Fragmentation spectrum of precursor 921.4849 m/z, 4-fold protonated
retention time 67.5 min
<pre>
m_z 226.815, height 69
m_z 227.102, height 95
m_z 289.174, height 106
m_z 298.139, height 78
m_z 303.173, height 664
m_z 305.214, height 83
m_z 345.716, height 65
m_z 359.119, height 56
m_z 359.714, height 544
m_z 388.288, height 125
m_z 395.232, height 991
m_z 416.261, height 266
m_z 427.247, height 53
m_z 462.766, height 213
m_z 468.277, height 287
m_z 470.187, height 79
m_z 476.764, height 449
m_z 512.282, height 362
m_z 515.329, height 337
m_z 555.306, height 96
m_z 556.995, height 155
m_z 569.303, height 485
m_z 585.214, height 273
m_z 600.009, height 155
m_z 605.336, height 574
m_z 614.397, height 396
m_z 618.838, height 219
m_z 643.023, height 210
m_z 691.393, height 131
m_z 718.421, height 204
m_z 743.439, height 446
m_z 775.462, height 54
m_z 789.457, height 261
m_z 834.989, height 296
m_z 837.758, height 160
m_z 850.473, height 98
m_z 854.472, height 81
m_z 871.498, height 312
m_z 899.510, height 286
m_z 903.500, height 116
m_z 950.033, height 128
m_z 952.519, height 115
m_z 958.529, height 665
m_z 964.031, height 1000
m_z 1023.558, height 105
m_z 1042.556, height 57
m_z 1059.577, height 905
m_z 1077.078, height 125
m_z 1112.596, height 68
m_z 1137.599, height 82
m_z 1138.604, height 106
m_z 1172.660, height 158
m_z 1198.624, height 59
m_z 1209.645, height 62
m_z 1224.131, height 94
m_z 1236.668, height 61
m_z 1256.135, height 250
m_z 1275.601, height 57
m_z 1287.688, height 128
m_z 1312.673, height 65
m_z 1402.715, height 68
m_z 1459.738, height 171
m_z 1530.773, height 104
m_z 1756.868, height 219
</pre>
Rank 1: (+304.21)-YHLAYANVK(+304.21)EEPEAGDDITSQEVVLGAR - 0.99
Elemental formula: C150[13C]14H258N38[15N]4O53
Precursor error: -0.8 ppm
Cleavages seen: 23 of 27
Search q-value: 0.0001
Source protein: Porin (Bd0459, Q6MQK7)
Organism: Bdellovibrio bacteriovorus
Measured neutral mass: 3681.910 Da
Stretches of unproven order: P12-E13, L25-R28
Annotated peaks: 227.102 int(EP), 298.139 int(PEA), 305.214 tag ion, 359.119 int(AGDD), 359.714 b3++, 395.232 b4++, 416.261 y4, 427.247 y8-H2O++, 468.277 b1, 470.187 int(PEAGD), 476.764 b5++, 512.282 b6++, 515.329 y5, 556.995 b9+++, 569.303 b7++, 585.214 int(PEAGDD), 600.009 b10+++, 605.336 b2, 614.397 y6, 618.838 b8++, 643.023 b11+++, 691.393 int(K(+304.21)EE), 718.421 b3, 743.439 y7, 775.462 int(NVK(+304.21)E), 789.457 b4, 834.989 b9++, 837.758 b17+++, 854.472 y8-NH3, 871.498 y8, 899.510 b10++, 952.519 b5, 958.529 y9, 964.031 b11++, 1023.558 b6, 1042.556 y10-NH3, 1059.577 y10, 1077.078 b13++, 1112.596 b14++, 1137.599 b7, 1138.604 b7 isotope, 1172.660 y11, 1198.624 b16++, 1224.131 y20++, 1236.668 b8, 1256.135 b17++, 1287.688 y12, 1312.673 b18++, 1402.715 y13, 1459.738 y14, 1530.773 y15, 1756.868 y17

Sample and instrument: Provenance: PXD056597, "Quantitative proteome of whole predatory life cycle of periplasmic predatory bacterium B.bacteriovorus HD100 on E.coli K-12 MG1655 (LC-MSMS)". The sample was sourced from Bdellovibrio bacteriovorus HD100. Sample conditions: strain: HD100 and K-12 MG1655; material: cell pellet; genotype: wild type; medium: Ca/HEPES buffer. Cleaved with trypsin. Instrument used: Orbitrap Fusion Lumos.